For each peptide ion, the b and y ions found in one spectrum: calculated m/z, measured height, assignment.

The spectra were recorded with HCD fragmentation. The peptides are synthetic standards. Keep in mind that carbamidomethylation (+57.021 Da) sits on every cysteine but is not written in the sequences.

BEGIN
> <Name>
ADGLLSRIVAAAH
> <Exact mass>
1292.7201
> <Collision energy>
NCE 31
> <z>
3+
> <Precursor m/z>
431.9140
# MZ,height,assignment
156.077,100.00,y1
187.071,18.99,b2
227.114,17.00,y2
244.093,12.00,b3
298.151,5.00,y3
357.177,1.00,b4
369.188,7.00,y4
412.741,15.00,y8²⁺
413.743,1.00,b8²⁺
469.283,38.99,y9²⁺
525.825,6.00,y10²⁺
554.335,31.01,y11²⁺
581.341,2.00,y6
611.849,15.00,y12²⁺
713.394,2.00,b7
824.474,5.00,y8
826.478,1.00,b8
937.558,2.00,y9
996.584,3.00,b10
1067.621,7.00,b11
END

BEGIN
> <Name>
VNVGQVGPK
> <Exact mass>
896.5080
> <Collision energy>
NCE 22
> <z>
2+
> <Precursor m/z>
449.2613
# MZ,height,assignment
147.113,1.00,y1
214.119,100.00,b2
244.166,5.00,y2
301.187,15.00,y3
313.187,16.00,b3
342.706,5.00,y7²⁺
370.208,1.00,b4
399.727,11.00,y8²⁺
400.255,6.00,y4
498.267,1.00,b5
528.314,7.00,y5
585.336,77.00,y6
597.336,1.00,b6
684.404,72.02,y7
798.447,23.00,y8
END

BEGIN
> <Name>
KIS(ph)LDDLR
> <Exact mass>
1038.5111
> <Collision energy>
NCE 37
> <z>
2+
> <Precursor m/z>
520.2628
# MZ,height,assignment
175.119,21.00,y1
242.186,18.99,b2
288.203,100.00,y2
403.230,11.00,y3
518.257,7.00,y4
631.341,12.00,y5
752.323,2.00,b6
798.339,2.00,y6
END

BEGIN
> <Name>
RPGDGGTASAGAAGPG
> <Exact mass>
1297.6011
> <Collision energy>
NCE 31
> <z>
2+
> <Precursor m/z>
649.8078
# MZ,height,assignment
173.092,100.00,y2
230.114,50.00,y3
254.161,2.00,b2
301.151,11.00,y4
372.188,1.00,y5
400.188,1.00,b9²⁺
426.210,10.00,b4
429.209,2.00,y6
435.707,3.00,b10²⁺
464.218,20.00,b11²⁺
499.736,18.01,b12²⁺
500.246,8.00,y7
535.255,9.00,b13²⁺
563.765,6.00,b14²⁺
641.300,8.00,b7
712.337,4.00,b8
799.369,4.00,b9
870.406,7.00,b10
927.428,8.00,b11
998.465,24.00,b12
1069.502,46.00,b13
1126.524,60.99,b14
END

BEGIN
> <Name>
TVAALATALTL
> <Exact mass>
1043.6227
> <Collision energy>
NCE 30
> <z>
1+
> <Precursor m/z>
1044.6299
# MZ,height,assignment
201.123,20.28,b2
272.160,44.60,b3
343.198,100.00,b4
456.282,62.16,b5
527.319,58.11,b6
628.366,36.47,b7
699.404,28.37,b8
END

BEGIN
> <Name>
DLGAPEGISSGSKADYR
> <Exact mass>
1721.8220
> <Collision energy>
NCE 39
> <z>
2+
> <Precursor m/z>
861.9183
# MZ,height,assignment
175.119,18.99,y1
229.118,40.99,b2
286.140,50.98,b3
338.182,100.00,y2
357.177,5.00,b4
485.733,3.00,y9²⁺
524.246,3.00,y4
570.786,3.00,y11²⁺
652.341,5.00,y5
739.373,5.00,y6
796.395,7.00,y7
883.427,13.00,y8
970.459,28.00,y9
1083.543,7.00,y10
1140.564,20.00,y11
1269.607,10.00,y12
1270.627,3.00,b14
1366.660,16.00,y13
END

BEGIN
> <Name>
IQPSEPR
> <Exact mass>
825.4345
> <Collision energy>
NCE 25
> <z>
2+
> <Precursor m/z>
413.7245
# MZ,height,assignment
242.150,28.00,b2
272.172,3.00,y2
293.153,18.01,y5²⁺
488.246,2.00,y4
585.299,100.00,y5
END

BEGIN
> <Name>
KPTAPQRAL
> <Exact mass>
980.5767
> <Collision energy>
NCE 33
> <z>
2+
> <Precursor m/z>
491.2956
# MZ,height,assignment
226.155,21.00,b2
292.679,6.00,y5²⁺
327.203,1.00,b3
328.198,2.00,y6²⁺
359.240,1.00,y3
390.230,2.00,b7²⁺
398.240,5.00,b4
425.748,2.00,b8²⁺
427.248,31.01,y8²⁺
487.299,2.00,y4
584.352,50.00,y5
655.389,32.01,y6
756.436,56.98,y7
853.489,100.00,y8
END

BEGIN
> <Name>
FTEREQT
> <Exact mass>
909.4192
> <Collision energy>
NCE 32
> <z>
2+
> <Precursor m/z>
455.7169
# MZ,height,assignment
120.066,10.00,y1
249.123,12.00,b2
533.268,13.00,y4
534.267,7.00,b4
662.310,62.99,y5
663.310,27.00,b5
763.358,100.00,y6
791.368,10.00,b6
END

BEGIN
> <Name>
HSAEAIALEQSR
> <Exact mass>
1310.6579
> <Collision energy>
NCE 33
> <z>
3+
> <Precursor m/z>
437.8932
# MZ,height,assignment
175.119,22.00,y1
225.098,22.00,b2
262.151,13.00,y2
296.135,8.00,b3
305.153,1.00,b6²⁺
316.672,4.00,y5²⁺
340.672,2.00,b7²⁺
390.210,43.99,y3
425.178,25.00,b4
496.215,100.00,b5
519.252,93.02,y4
609.299,40.99,b6
632.336,64.99,y5
680.336,27.00,b7
703.373,62.99,y6
793.420,3.00,b8
816.457,1.00,y7
END

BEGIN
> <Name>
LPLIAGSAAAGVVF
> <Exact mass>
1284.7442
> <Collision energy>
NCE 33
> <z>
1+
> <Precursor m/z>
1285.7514
# MZ,height,assignment
166.086,1.00,y1
211.144,62.01,b2
265.155,4.00,y2
324.228,100.00,b3
437.312,27.00,b4
508.349,24.00,b5
565.371,10.00,b6
652.403,11.00,b7
723.440,15.00,b8
794.477,18.01,b9
865.514,8.00,b10
922.536,11.00,b11
1021.604,5.00,b12
END